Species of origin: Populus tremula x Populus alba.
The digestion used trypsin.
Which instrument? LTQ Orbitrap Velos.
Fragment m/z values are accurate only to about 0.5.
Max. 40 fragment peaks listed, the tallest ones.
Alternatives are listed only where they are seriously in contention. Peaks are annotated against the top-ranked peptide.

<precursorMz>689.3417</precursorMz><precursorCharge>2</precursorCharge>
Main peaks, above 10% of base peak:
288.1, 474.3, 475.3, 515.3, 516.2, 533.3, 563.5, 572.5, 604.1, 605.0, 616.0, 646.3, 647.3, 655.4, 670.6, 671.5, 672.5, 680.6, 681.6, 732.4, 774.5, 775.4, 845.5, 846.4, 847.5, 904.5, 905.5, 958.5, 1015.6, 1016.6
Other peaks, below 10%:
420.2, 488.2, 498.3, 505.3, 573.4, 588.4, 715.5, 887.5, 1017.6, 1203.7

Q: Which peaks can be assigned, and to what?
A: 474.3 is y4, 646.3 is y5 +D[+57.0215], 774.5 is y6 +Q, 845.5 is y7 +A, 958.5 is y8 +L, 1015.6 is y9 +G, 572.5 is y10 2+ +Q, 616.0 is y11 2+ +S, 420.2 is b4, 533.3 is b5 +L, 732.4 is b7 +AQ, 904.5 is b8 +D[+57.0215], 1203.7 is b11 +PTT, 563.5 is y10-H2O 2+, 515.3 is b5-H2O, 715.5 is b7-NH3, 887.5 is b8-NH3, 505.3 is a5, 680.6 is precursor-H2O 2+, 475.3 is y4 M+1, 647.3 is y5 M+1, 775.4 is y6 M+1, 846.4 is y7 M+1, 905.5 is b8 M+1, 1016.6 is y9 M+1

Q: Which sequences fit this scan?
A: FSQGLAQD[+57.0215]PTTR (90%)

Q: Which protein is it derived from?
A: Photosystem I P700 chlorophyll a apoprotein A2 (psaB, A4GYQ9, Populus trichocarpa), residues 8 to 19 (not unique: other genes encoding it, 2).